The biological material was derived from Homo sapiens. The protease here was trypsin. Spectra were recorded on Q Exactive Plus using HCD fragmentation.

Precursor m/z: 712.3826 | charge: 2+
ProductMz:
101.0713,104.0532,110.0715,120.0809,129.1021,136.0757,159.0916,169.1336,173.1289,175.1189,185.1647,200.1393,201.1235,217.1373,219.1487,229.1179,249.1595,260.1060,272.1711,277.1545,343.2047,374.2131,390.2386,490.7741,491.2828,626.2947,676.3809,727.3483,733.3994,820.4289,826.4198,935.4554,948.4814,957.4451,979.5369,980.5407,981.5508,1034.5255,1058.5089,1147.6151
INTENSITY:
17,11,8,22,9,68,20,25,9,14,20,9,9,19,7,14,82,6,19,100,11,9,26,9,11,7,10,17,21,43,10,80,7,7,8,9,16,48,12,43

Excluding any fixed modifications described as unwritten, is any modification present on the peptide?
Nope.

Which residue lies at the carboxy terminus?
Arginine, symbol R.

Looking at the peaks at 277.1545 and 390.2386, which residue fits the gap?
For a gap of 113.0841, the match is leucine or isoleucine (L/I), with residue mass 113.0841.

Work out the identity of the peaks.
175.1189 = y1 +R; 272.1711 = y2 +P; 676.3809 = y6; 733.3994 = y7 +G; 820.4289 = y8 +S; 935.4554 = y9 +D; 1034.5255 = y10 +V; 1147.6151 = y11 +L; 277.1545 = b2 +IY; 390.2386 = b3 +L; 249.1595 = a2; 136.0757 = imm. Y

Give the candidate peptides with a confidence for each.
IYLVDSGGAYLPR [almost certain, 99%]

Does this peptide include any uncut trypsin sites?
Zero missed sites.